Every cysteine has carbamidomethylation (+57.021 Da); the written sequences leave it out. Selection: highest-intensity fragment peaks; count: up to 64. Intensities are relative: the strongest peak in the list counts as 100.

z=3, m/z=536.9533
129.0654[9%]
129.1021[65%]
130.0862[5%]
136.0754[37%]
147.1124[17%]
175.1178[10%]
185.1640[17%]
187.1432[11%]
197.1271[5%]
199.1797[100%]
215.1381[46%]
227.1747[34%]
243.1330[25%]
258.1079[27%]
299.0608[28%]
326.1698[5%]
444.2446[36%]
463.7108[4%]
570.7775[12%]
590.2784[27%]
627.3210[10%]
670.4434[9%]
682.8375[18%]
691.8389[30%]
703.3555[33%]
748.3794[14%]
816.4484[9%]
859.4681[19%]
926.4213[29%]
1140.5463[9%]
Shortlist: {"LLELTLTDHEPAEK": "99%"}
Chemical formula: C71H117N17O25
Calculated mass: 1607.8407 Da
Precursor error: -1.6 ppm
Intensity explained: 67%
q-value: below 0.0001
Protein match: Succinylglutamate desuccinylase (astE, Q88EI7)
Taxon: Pseudomonas putida
Order taken from the database: T5-L6, T7-E10, P11-E13
Peak identities:
129.0654[9%] n/a
129.1021[65%] y1-H2O
130.0862[5%] y1-NH3
136.0754[37%] n/a
147.1124[17%] y1
175.1178[10%] n/a
185.1640[17%] n/a
187.1432[11%] int(LT-CO)
197.1271[5%] int(LT-H2O)
199.1797[100%] a2
215.1381[46%] int(LT)
227.1747[34%] b2
243.1330[25%] int(LE)
258.1079[27%] n/a
299.0608[28%] n/a
326.1698[5%] n/a
444.2446[36%] y4
463.7108[4%] y8²⁺
570.7775[12%] y10²⁺
590.2784[27%] n/a
627.3210[10%] y11²⁺
670.4434[9%] n/a
682.8375[18%] y12-H2O²⁺
691.8389[30%] y12²⁺
703.3555[33%] n/a
748.3794[14%] y13²⁺
816.4484[9%] n/a
859.4681[19%] n/a
926.4213[29%] y8
1140.5463[9%] y10

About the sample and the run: Biological source: Pseudomonas putida KT2440. Sample conditions: strain: PaW85 (KT2440 isogenic); material: whole cells; genotype: wild type; medium: M9 glucose + casamino acids; time: mid-log phase. Protein digestion was performed with trypsin. The mass spectrometer used for acquisition was LTQ Orbitrap XL.